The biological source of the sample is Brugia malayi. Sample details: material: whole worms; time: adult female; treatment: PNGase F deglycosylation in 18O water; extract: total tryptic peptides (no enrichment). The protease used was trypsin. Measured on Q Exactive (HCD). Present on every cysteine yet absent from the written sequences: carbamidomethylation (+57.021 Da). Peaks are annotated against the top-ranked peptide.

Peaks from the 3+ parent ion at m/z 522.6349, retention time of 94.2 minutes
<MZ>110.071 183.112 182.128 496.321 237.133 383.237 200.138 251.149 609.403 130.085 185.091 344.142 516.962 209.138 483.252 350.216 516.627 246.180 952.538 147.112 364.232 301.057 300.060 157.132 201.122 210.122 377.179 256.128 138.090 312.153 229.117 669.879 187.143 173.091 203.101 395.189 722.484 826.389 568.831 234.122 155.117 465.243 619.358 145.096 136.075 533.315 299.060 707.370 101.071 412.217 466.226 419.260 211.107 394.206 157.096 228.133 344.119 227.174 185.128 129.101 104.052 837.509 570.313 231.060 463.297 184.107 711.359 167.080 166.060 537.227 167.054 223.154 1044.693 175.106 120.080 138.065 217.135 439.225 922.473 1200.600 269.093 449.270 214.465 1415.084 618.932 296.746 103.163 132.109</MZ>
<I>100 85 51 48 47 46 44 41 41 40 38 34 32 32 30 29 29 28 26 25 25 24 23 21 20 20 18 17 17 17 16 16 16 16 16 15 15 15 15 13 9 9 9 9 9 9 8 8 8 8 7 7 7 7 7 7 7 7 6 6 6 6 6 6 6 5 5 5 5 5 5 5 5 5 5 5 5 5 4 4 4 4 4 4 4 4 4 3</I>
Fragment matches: y1 = 147.112; y2 = 246.180; y3 = 383.237; y4 = 496.321; y5 = 609.403; y6 = 722.484; y7 = 837.509; y7(2+) = 419.260; y8 = 952.538; y9(2+) = 533.315; y10(2+) = 568.831; y11(2+) = 619.358; y12(2+) = 669.879; b2 = 228.133; y1-H2O = 129.101; y1-NH3 = 130.085; b2-H2O = 210.122; b2-NH3 = 211.107; b3-NH3 = 312.153; b4-H2O = 412.217; b5-H2O = 483.252; b7-H2O = 711.359; b8-H2O = 826.389; a1 = 101.071; a2 = 200.138; p-H2O(3+) = 516.627; int(TA-CO) = 145.096; int(AL-CO) = 157.132; int(TA) = 173.091; int(TT-CO) = 175.106; int(VT-H2O) = 183.112; int(TT-H2O) = 185.091; int(AL) = 185.128; int(VT) = 201.122; int(TT) = 203.101; int(HV-CO) = 209.138; int(LH-CO) = 223.154; int(LL) = 227.174; int(LD) = 229.117; int(DD) = 231.060; int(HV) = 237.133; int(LH) = 251.149; int(LDD) = 344.142; int(LHV) = 350.216; int(LLH) = 364.232; int(LLHV) = 463.297; Imm-H = 110.071; p-H2O(3+) M+1 = 516.962
Potential peptides:
  QVTTALDDLLLHVK, 99%
Modified residues: none | Calculated monoisotopic mass: 1564.8825 Da | Intensity explained: 75% | Backbone bonds with an ion: 12 of 13 | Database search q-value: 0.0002 | Taxon: Brugia malayi | Residues whose order the peaks leave open: Q1-V2